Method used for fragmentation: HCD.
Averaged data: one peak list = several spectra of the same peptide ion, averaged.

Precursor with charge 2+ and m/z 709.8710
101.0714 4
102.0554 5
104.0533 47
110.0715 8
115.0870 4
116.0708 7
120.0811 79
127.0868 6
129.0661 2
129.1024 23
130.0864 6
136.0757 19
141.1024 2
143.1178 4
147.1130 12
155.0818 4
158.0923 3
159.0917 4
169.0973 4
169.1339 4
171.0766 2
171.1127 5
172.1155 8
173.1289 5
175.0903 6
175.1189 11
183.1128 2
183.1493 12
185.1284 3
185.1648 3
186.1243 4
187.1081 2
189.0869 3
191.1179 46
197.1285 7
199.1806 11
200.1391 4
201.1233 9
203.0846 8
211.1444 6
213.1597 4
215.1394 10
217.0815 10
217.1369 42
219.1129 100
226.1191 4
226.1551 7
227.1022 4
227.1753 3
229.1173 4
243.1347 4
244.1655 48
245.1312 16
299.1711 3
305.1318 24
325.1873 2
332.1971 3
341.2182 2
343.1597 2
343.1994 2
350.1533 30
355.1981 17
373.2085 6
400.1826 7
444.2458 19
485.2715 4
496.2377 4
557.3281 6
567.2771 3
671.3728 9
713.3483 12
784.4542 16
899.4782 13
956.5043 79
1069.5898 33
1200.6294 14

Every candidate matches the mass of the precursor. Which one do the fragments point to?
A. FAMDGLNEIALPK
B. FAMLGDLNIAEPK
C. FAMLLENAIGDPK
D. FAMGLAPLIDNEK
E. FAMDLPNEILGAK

B; FAMLGDLNIAEPK.

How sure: 99%
What each peak is:
219.11  b2
956.50  y9
120.08  Imm-F
244.17  y2
104.05  Imm-M
191.12  a2
217.14  internal ML-28
1069.59  y10
350.15  b3
129.10  y1-18
444.25  y4
355.20  y3-18
784.45  y7
245.13  internal ML
1200.63  y11
899.48  y8
147.11  y1
671.37  y6
201.12  internal DL-28
203.08  internal AM
226.16  y2-18
400.18  internal GDLN
373.21  y3
175.09  internal AM-28
130.09  y1-17
557.33  y5
171.11  internal LG
102.06  Imm-E
143.12  internal LG-28
227.10  internal EP
229.12  internal DL
185.13  internal IA
299.17  internal NIA
341.22  internal LNI
343.16  internal DLN